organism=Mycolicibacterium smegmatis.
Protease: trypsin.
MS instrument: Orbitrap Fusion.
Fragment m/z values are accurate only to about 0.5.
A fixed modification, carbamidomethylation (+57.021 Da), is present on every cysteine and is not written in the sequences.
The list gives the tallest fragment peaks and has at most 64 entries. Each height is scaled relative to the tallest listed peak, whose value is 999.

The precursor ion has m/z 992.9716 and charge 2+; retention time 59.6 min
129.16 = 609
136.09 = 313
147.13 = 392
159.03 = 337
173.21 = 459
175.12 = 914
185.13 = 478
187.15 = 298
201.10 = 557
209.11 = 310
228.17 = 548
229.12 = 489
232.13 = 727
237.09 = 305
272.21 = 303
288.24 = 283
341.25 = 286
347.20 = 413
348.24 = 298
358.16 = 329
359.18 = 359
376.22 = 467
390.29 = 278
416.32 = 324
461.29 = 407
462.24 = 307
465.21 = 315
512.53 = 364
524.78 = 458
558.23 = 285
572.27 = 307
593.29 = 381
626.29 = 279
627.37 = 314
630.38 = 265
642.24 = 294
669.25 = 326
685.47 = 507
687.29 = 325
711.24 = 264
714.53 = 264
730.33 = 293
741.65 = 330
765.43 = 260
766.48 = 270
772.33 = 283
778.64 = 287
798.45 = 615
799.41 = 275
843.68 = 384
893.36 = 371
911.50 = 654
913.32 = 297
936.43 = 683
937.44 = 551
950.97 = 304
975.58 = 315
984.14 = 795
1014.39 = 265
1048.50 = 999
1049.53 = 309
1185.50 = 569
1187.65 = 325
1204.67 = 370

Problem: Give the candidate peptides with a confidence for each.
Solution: SLVEEELHHLSGYDNSR
Match confidence: very high
Other contenders: none found

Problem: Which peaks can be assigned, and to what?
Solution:
- Imm-Y, 136.09
- a(2), 173.21
- y(1), 175.12
- b(2), 201.10
- a(3), 272.21
- y(3), 376.22
- y(9)^2, 524.78
- b(5), 558.23
- y(10)^2, 593.29
- b(6), 687.29
- y(6), 711.24
- y(12)^2, 714.53
- a(7), 772.33
- y(7), 798.45
- y(7) iso1, 799.41
- y(14)^2, 843.68
- y(8), 911.50
- precursor-H2O^2, 984.14
- y(9), 1048.50
- y(9) iso1, 1049.53
- y(10), 1185.50
- b(10), 1187.65

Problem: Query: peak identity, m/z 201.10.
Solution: Peak m/z 201.10 -> b(2): the first 2 residues (SL), charge 1+.